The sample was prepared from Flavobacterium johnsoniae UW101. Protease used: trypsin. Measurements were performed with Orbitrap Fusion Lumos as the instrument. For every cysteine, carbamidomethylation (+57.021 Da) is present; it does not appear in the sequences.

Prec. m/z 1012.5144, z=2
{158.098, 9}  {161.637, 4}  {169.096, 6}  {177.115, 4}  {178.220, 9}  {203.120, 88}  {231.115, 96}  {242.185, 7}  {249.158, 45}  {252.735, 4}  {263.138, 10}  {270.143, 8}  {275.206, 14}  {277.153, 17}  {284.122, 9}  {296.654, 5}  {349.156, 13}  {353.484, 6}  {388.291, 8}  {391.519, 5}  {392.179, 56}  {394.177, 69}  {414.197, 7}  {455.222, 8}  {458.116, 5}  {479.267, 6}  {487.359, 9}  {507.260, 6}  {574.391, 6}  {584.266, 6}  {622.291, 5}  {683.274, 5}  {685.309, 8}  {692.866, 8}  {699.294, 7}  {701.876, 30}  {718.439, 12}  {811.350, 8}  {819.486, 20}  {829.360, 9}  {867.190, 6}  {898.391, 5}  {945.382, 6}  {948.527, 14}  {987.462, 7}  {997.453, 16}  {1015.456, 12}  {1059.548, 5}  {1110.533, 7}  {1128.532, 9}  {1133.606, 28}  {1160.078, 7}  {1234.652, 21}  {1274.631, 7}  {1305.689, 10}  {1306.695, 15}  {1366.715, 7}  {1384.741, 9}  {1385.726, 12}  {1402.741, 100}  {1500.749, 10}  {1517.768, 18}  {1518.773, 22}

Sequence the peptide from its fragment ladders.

The precursor at m/z 1012.5144 with charge 2+ has a neutral mass of 2023.014 Da.

y series, C-terminal residue first, counted from water plus a proton (19.018):
y2 275.206: +256.188 = possibly K + K
y3 388.291: +113.085 = L/I
y4 487.359: +99.068 = V
y5 574.391: +87.032 = S
y7 718.439: +144.048 = a gap (could be G + S, in either order)
y8 819.486: +101.047 = T
y9 948.527: +129.041 = E
y11 1133.606: +185.079 = a gap (could be A + N, or G + Q, in either order)
y12 1234.652: +101.046 = T
y13 1305.689: +71.037 = A
y14 1402.741: +97.052 = P
y15 1517.768: +115.027 = D
Remaining mass between the last y ion and MH+: 506.25 = an unread stretch

b series from the N-terminal end, starting value H+ (1.007):
b2 231.115: +230.108 = a gap (could be E + T, or M + V, in either order)
b3 394.177: +163.062 = Y
b4 507.260: +113.083 = L/I
b5 622.291: +115.031 = D

Together the steps give [gap 230.108]YLDPAT[gap 185.079]ET[gap 144.048]SVL[gap 256.188], with each open stretch written as its mass. Each L may be isoleucine.

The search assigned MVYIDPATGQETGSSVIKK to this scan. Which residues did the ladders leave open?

The gap of 230.108 is MV, calculated 230.109.
The gap of 185.079 is GQ, calculated 185.080.
The gap of 144.048 is GS, calculated 144.053.
The gap of 256.188 is KK, calculated 256.190.
The whole peptide comes to 2023.030 Da, against 2023.014 measured.

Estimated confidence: high
Explained peaks: 169.096 [int. PA], 203.120 [a2+], 231.115 [b2+], 242.185 [int. IK], 249.158 [int. YI-CO], 263.138 [int. VY], 270.143 [int. PAT], 275.206 [y2+], 277.153 [int. YI], 284.122 [int. DPA], 388.291 [y3+], 392.179 [int. YID], 394.177 [b3+], 455.222 [int. PATGQ], 479.267 [a4+], 487.359 [y4+], 507.260 [b4+], 574.391 [y5+], 584.266 [int. PATGQE], 622.291 [b5+], 692.866 [y14-H2O++], 701.876 [y14++], 718.439 [y7+], 819.486 [y8+], 948.527 [y9+], 1059.548 [y10-NH3+], 1133.606 [y11+], 1234.652 [y12+], 1305.689 [y13+], 1306.695 [y13+ iso1], 1384.741 [y14-H2O+], 1385.726 [y14-NH3+], 1402.741 [y14+], 1500.749 [y15-NH3+], 1517.768 [y15+], 1518.773 [y15+ iso1]